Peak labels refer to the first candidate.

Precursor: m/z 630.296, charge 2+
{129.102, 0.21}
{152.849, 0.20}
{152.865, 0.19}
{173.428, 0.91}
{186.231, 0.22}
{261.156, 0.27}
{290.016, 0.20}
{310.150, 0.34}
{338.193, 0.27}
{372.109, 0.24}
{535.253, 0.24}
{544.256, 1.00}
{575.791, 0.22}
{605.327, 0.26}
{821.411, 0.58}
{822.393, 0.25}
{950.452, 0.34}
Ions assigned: y3 +GGK (261.16), y6 +KSE (605.33), y8 +TD (821.41), y9 +E (950.45), y10^2 +H (544.26), b3 +TAH (310.15), y1-H2O (129.10), y10-H2O^2 (535.25)
Leading candidate: TAHETDKSEGGK [90%]
Mods: none | Molecular formula: C50H82N16O22 | Intensity explained: 55% | Bond coverage: 5 of 11 | Protein match: Chromobox protein homolog 1 (CBX1, P83916) | Location: 73-84 | Species: Homo sapiens | Precursor neutral mass: 1258.577 Da

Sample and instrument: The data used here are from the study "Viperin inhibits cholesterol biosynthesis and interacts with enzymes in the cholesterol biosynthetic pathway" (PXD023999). The biological material was derived from Homo sapiens. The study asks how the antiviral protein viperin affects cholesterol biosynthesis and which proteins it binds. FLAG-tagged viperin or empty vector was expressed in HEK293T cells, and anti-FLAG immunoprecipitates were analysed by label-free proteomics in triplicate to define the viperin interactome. Sample details: strain: HEK293T; material: cells; genotype: 3x-FLAG empty vector; treatment: anti-FLAG pull-down; extract: anti-FLAG immunoprecipitation. The protease used was trypsin. Instrument = Orbitrap Fusion; fragmentation = HCD.